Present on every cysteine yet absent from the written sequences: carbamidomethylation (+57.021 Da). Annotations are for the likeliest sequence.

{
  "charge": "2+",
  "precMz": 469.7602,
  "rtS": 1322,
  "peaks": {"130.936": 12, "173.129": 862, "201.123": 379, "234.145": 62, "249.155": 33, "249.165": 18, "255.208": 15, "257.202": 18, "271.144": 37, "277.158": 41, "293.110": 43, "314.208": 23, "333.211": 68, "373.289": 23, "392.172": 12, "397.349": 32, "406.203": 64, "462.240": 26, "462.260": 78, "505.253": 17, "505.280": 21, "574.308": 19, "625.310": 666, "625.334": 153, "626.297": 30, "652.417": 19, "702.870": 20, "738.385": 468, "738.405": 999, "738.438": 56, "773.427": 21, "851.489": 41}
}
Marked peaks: 462.260 -> y_4, 625.310 -> y_5 +Y, 738.405 -> y_6 +I, 201.123 -> b_2 +TV, 314.208 -> b_3 +I, 173.129 -> a_2
Ranking: {"TVIYSDLK": "long shot"}

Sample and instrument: The protease used was trypsin. Mass spectrometer: TripleTOF 6600.